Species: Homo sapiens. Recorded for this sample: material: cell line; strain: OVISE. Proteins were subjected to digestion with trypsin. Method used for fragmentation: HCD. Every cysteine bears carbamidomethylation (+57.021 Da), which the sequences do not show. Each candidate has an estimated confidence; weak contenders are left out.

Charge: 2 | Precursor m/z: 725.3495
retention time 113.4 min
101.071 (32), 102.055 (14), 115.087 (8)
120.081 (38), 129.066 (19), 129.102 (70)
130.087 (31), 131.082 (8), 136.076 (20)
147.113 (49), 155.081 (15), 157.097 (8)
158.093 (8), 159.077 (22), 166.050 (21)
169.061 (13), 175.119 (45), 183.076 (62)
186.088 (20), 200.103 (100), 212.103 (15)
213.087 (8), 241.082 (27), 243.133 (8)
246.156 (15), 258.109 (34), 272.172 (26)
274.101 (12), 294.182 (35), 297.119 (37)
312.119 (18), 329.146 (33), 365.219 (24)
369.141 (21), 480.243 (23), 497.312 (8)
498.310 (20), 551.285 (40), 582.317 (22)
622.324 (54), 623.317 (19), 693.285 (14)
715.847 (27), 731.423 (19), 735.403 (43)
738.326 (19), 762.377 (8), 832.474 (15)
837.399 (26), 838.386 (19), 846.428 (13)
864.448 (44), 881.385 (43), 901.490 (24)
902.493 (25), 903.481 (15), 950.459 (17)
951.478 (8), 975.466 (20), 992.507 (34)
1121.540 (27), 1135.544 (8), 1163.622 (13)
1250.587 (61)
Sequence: AQQ[Deamidated]EQELAADAFK (almost certain)
Mods: deamidation on Q3; Precursor mass error: +4.2 ppm; Intensity explained: 53%; Cleavages seen: 11 of 12; Protein match: Glucosidase 2 subunit beta (PRKCSH, P14314); Position in protein: 207-219; Order not shown by the fragments: A1-Q2
Fragment matches:
ion	m/z
immonium Q	101.07
immonium E	102.06
immonium F	120.08
y1-H2O	129.10
y1-NH3	130.09
y1	147.11
b2-NH3	183.08
b2	200.10
EL internal	243.13
QQ[Deamidated] internal	258.11
y2	294.18
b3-NH3	312.12
b3	329.15
y3	365.22
y4	480.24
y5	551.29
y6	622.32
y7	735.40
y8	864.45
y9	992.51
y10	1121.54
y11	1250.59